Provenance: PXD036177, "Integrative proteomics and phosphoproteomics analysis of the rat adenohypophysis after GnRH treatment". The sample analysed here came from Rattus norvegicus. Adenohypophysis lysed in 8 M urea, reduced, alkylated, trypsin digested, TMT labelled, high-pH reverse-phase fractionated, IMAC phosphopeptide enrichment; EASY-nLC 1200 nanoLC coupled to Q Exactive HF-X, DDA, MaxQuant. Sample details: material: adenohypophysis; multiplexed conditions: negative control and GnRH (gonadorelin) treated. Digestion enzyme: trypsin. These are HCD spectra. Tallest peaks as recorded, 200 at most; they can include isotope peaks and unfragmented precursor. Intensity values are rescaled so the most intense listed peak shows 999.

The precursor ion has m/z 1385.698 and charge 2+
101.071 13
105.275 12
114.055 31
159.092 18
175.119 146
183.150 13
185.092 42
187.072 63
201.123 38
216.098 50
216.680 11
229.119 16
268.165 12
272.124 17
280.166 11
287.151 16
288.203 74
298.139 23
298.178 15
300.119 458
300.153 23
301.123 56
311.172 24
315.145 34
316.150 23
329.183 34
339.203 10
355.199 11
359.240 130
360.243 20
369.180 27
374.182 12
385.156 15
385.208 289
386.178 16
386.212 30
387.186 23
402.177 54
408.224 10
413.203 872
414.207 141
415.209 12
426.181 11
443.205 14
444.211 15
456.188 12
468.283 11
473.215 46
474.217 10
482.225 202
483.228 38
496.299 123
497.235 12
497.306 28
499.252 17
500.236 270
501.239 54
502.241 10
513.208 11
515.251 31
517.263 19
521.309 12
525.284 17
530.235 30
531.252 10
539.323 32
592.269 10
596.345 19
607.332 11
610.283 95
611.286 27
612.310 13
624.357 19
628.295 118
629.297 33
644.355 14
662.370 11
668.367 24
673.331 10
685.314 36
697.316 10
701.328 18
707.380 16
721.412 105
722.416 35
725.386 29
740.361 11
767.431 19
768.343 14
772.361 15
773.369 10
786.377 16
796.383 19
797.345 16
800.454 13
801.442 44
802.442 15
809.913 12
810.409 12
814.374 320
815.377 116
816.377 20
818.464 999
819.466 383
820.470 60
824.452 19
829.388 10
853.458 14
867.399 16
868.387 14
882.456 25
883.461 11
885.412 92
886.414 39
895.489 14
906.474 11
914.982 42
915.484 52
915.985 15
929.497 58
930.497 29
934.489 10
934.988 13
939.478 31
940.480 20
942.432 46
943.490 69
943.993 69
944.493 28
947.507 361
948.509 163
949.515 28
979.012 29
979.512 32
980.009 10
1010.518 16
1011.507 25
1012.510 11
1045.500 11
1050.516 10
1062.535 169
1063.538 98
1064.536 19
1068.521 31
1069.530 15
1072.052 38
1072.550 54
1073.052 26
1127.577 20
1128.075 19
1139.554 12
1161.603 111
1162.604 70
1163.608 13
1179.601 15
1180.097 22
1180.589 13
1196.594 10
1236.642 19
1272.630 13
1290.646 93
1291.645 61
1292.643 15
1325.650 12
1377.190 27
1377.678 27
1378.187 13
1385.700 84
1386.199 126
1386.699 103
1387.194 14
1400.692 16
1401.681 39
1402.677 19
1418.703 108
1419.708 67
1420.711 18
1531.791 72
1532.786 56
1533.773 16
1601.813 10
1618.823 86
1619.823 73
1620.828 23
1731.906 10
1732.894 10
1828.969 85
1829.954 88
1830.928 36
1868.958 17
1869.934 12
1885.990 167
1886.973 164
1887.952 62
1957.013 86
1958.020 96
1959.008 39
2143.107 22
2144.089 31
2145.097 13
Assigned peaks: [(175.12, "y(1) +R"), (288.20, "y(2) +L"), (359.24, "y(3) +A"), (496.30, "y(4) +H"), (624.36, "y(5) +Q"), (721.41, "y(6) +P"), (818.46, "y(7) +P"), (947.51, "y(8) +E"), (1062.54, "y(9) +D"), (1161.60, "y(10) +V"), (1290.65, "y(11) +E"), (1418.70, "y(12) +Q"), (1531.79, "y(13) +L"), (1618.82, "y(14) +S"), (809.91, "y(14)++"), (1731.91, "y(15) +L"), (1828.97, "y(16) +P"), (914.98, "y(16)++"), (1885.99, "y(17) +G"), (943.49, "y(17)++"), (1957.01, "y(18) +A"), (979.01, "y(18)++"), (2143.11, "y(19) +W"), (1072.05, "y(19)++"), (1179.60, "y(21)++ +SQ"), (114.06, "b(1) +(+42.01)-A"), (185.09, "b(2) +A"), (300.12, "b(3) +D"), (413.20, "b(4) +I"), (500.24, "b(5) +S"), (628.30, "b(6) +Q"), (814.37, "b(7) +W"), (885.41, "b(8) +A"), (942.43, "b(9) +G"), (607.33, "y(5)-NH3"), (801.44, "y(7)-NH3"), (929.50, "y(8)-H2O"), (1045.50, "y(9)-NH3"), (1272.63, "y(11)-H2O"), (1400.69, "y(12)-H2O"), (1401.68, "y(12)-NH3"), (906.47, "y(16)-NH3++"), (1868.96, "y(17)-NH3"), (934.49, "y(17)-H2O++"), (934.99, "y(17)-NH3++"), (1127.58, "y(20)-NH3++"), (482.23, "b(5)-H2O"), (610.28, "b(6)-H2O"), (797.35, "b(7)-NH3"), (867.40, "b(8)-H2O"), (868.39, "b(8)-NH3"), (272.12, "a(3)"), (385.21, "a(4)"), (786.38, "a(7)"), (1377.19, "parent-NH3++"), (1385.70, "parent++"), (187.07, "internal AD"), (201.12, "internal IS"), (216.10, "internal SQ"), (229.12, "internal DI"), (268.17, "internal GPL"), (280.17, "internal PLS-H2O"), (287.15, "internal QW-CO"), (298.14, "internal DIS-H2O"), (298.18, "internal PLS"), (311.17, "internal ISQ-H2O"), (315.15, "internal QW"), (316.15, "internal DIS"), (329.18, "internal ISQ"), (339.20, "internal AGPL"), (355.20, "internal GPLS"), (387.19, "internal ADIS"), (402.18, "internal SQW"), (443.21, "internal QWAG"), (444.21, "internal DISQ"), (473.22, "internal SQWA"), (539.32, "internal PLSLQ"), (644.36, "internal PPQHAL"), (668.37, "internal PLSLQE"), (101.07, "Imm-Q"), (159.09, "Imm-W"), (301.12, "b(3) isotope"), (360.24, "y(3) isotope"), (386.21, "a(4) isotope"), (414.21, "b(4) isotope"), (415.21, "b(4) 2nd isotope"), (474.22, "internal SQWA isotope"), (483.23, "b(5)-H2O isotope"), (497.31, "y(4) isotope"), (501.24, "b(5) isotope"), (502.24, "b(5) 2nd isotope"), (611.29, "b(6)-H2O isotope"), (629.30, "b(6) isotope"), (722.42, "y(6) isotope"), (802.44, "y(7)-NH3 isotope"), (810.41, "y(14)++ isotope"), (815.38, "b(7) isotope"), (816.38, "b(7) 2nd isotope"), (819.47, "y(7) isotope"), (820.47, "y(7) 2nd isotope"), (886.41, "b(8) isotope"), (915.48, "y(16)++ isotope"), (915.99, "y(16)++ 2nd isotope"), (930.50, "y(8)-H2O isotope"), (943.99, "y(17)++ isotope"), (944.49, "y(17)++ 2nd isotope"), (948.51, "y(8) isotope"), (949.52, "y(8) 2nd isotope"), (979.51, "y(18)++ isotope"), (980.01, "y(18)++ 2nd isotope"), (1063.54, "y(9) isotope"), (1064.54, "y(9) 2nd isotope"), (1072.55, "y(19)++ isotope"), (1073.05, "y(19)++ 2nd isotope"), (1128.08, "y(20)-NH3++ isotope"), (1162.60, "y(10) isotope"), (1163.61, "y(10) 2nd isotope"), (1180.10, "y(21)++ isotope"), (1180.59, "y(21)++ 2nd isotope"), (1291.65, "y(11) isotope"), (1292.64, "y(11) 2nd isotope"), (1386.20, "parent++ isotope"), (1386.70, "parent++ 2nd isotope"), (1387.19, "parent++ 3rd isotope"), (1402.68, "y(12)-NH3 isotope"), (1419.71, "y(12) isotope"), (1420.71, "y(12) 2nd isotope"), (1532.79, "y(13) isotope"), (1619.82, "y(14) isotope"), (1620.83, "y(14) 2nd isotope"), (1958.02, "y(18) isotope"), (1959.01, "y(18) 2nd isotope")]
Likeliest peptide: (+42.01)-AADISQWAGPLSLQEVDEPPQHALR
Assignment confidence: near certain, 99%
Modifications: acetylation on the N-terminus | Bonds covered: 24 of 24 | Protein: Phosphatidylethanolamine-binding protein 1 (Pebp1, P31044)